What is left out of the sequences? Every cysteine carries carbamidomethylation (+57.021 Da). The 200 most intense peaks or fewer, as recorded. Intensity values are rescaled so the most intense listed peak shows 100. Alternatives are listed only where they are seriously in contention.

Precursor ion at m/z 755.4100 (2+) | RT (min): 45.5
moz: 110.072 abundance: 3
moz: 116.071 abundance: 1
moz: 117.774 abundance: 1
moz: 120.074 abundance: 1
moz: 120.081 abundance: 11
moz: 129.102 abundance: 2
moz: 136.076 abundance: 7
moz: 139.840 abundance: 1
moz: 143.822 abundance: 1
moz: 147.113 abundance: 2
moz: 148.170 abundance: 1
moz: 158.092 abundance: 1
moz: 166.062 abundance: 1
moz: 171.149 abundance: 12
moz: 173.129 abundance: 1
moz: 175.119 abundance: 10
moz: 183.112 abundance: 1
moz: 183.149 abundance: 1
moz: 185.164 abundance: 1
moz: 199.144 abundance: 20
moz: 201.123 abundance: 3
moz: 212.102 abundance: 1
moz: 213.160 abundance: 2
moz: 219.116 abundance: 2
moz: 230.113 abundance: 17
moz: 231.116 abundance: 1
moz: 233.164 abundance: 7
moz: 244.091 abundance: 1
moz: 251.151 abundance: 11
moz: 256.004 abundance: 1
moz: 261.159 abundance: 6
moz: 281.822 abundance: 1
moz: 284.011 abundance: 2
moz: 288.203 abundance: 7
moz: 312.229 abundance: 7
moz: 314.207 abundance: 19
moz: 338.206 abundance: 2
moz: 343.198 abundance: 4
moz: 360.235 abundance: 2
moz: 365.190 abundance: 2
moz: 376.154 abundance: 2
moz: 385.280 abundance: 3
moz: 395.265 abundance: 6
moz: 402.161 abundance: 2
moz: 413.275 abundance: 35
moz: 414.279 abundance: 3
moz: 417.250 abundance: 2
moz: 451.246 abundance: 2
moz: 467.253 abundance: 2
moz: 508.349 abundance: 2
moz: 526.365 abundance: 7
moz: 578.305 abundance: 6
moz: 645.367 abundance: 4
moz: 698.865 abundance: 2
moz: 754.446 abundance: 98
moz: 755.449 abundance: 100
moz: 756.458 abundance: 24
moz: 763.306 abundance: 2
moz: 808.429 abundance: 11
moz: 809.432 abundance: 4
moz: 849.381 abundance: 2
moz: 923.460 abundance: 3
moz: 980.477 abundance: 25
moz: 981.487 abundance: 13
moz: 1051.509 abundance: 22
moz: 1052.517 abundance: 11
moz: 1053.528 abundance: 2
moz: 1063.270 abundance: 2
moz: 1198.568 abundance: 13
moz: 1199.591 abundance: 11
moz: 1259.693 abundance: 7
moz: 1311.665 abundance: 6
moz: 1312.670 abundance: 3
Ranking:
- VVLFAGDYTIANAR | secure
PTMs: none
Share of listed intensity explained: 33%
Source protein: Protein XRP2 (RP2, O75695)
Protein positions: 238-251
Neutral mass: 1508.805 Da
Order taken from the database: T9-A13
What each peak is: 175.12 [y1], 645.37 [y6], 808.43 [y7], 923.46 [y8], 980.48 [y9], 1051.51 [y10], 1198.57 [y11], 1311.67 [y12], 199.14 [b2], 312.23 [b3], 158.09 [y1-NH3], 171.15 [a2], 185.16 [internal-VL-CO], 213.16 [internal-VL], 233.16 [internal-LF-CO], 244.09 [internal-AGD], 261.16 [internal-LF], 120.08 [imm F], 136.08 [imm Y], 809.43 [y7 M+1], 981.49 [y9 M+1], 1052.52 [y10 M+1], 1053.53 [y10 M+2], 1312.67 [y12 M+1]

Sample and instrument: The sample material stems from Homo sapiens. Fragmentation technique: HCD.